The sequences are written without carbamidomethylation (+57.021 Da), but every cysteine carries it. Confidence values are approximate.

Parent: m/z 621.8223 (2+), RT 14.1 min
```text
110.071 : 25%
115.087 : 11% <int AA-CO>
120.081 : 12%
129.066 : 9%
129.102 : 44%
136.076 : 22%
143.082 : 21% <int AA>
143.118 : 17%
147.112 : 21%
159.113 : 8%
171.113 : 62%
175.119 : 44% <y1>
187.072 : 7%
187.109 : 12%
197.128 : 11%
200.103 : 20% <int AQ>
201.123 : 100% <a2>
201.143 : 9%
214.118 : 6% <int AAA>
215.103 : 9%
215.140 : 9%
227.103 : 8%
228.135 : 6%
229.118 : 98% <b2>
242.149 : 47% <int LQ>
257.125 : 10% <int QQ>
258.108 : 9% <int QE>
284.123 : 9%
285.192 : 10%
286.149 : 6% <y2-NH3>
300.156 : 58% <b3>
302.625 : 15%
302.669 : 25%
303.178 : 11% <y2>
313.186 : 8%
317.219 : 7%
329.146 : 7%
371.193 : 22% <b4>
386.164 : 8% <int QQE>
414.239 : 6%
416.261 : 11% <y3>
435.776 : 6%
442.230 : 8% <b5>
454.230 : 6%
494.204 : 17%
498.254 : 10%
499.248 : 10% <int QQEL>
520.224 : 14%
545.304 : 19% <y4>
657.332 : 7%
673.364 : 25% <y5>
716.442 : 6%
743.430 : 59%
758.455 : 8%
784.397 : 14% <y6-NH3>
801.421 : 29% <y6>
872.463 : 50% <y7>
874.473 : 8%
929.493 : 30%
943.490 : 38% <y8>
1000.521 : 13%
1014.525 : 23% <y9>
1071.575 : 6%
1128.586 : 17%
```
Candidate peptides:
1. DLAAAQQELQR (90%)
Molecular formula: C51H87N17O19 | Calculated monoisotopic mass: 1241.6364 Da | Precursor error: -5.1 ppm | Matched intensity: 54% | Taxon: Brachypodium distachyon | Observed mass: 1241.630 Da | Residues whose order the peaks leave open: D1-L2

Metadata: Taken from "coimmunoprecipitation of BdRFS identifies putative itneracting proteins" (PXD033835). The sample originates from Brachypodium distachyon. Sample conditions: material: leaf; health: healthy; extract: co-immunoprecipitation eluate, in-gel trypsin digest. The sample was digested using trypsin. Data were collected with HCD fragmentation on Q Exactive HF.